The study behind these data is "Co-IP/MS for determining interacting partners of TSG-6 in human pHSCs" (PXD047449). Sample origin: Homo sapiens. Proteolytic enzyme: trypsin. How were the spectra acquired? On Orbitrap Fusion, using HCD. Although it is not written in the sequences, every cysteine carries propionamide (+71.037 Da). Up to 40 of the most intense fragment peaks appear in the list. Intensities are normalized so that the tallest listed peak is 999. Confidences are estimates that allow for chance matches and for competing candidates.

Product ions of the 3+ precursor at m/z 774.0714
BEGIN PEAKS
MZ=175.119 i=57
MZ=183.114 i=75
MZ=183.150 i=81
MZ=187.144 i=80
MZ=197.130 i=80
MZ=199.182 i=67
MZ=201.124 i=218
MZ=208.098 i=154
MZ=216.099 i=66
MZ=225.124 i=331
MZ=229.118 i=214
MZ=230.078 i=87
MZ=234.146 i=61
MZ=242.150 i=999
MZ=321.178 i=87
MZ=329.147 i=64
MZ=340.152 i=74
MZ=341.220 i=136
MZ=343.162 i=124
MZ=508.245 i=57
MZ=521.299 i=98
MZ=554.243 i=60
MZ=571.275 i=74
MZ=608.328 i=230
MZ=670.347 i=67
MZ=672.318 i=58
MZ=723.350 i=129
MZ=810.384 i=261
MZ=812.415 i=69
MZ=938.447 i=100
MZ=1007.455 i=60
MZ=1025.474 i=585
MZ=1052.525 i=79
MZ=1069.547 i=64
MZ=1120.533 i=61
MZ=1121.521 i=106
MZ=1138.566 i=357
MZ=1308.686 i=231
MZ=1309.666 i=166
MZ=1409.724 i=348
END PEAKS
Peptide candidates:
1. LQVELDNVTGLLSQSDSK[+72.0211]SSK: 0.75
2. none of these: 0.25
Peak annotations:
mz,ion
234.146,y2
321.178,y3
521.299,y4
608.328,y5
723.350,y6
810.384,y7
938.447,y8
1025.474,y9
1138.566,y10
1308.686,y12
1409.724,y13
242.150,b2
341.220,b3
812.415,b7
1069.547,b10
1007.455,y9-H2O
1120.533,y10-H2O
1121.521,y10-NH3
225.124,b2-NH3
1052.525,b10-NH3
183.114,int VT-H2O
201.124,int VT
216.099,int SQ
229.118,int VE
230.078,int DN
329.147,int DNV
343.162,int LDN